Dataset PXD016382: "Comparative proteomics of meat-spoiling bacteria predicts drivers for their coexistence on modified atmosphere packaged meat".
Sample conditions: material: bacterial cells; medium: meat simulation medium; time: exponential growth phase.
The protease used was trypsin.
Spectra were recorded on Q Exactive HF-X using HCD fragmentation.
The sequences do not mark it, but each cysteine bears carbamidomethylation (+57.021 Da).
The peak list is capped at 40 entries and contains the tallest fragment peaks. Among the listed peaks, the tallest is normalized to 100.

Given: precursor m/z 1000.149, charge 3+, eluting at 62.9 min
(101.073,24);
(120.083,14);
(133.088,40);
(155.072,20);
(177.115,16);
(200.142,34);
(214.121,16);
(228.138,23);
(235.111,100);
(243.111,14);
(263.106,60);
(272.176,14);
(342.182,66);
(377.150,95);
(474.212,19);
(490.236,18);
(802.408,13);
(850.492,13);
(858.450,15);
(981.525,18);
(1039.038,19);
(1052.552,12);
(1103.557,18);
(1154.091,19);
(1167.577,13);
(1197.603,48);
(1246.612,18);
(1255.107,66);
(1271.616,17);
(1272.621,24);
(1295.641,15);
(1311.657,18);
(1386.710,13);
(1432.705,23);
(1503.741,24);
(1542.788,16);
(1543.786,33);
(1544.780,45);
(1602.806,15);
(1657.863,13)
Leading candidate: DFNLDSTEDFVIVAHQDSDNLTLFSR (prob. 90%)
Molecular formula: C131H196N34O47 | Theoretical neutral mass: 2997.3992 Da | Cleavages seen: 16 of 25 | Protein: Lactonase family protein (RAK27_01420, A0AAW9JP01) | Organism: Carnobacterium maltaromaticum | Observed mass: 2997.425 Da
Fragment matches:
| m/z | ion |
|---|---|
| 101.073 | immonium Q |
| 120.083 | immonium F |
| 200.142 | internal-NL-CO |
| 228.138 | internal-NL |
| 235.111 | a2 |
| 263.106 | b2 |
| 377.150 | b3 |
| 490.236 | b4 |
| 850.492 | y7 |
| 858.450 | y15++ |
| 981.525 | y17++ |
| 1039.038 | y18++ |
| 1052.552 | y9 |
| 1103.557 | y19++ |
| 1154.091 | y20++ |
| 1167.577 | y10 |
| 1197.603 | y21++ |
| 1246.612 | y22-NH3++ |
| 1255.107 | y22++ |
| 1295.641 | y11 |
| 1311.657 | y23++ |
| 1432.705 | y12 |
| 1503.741 | y13 |
| 1602.806 | y14 |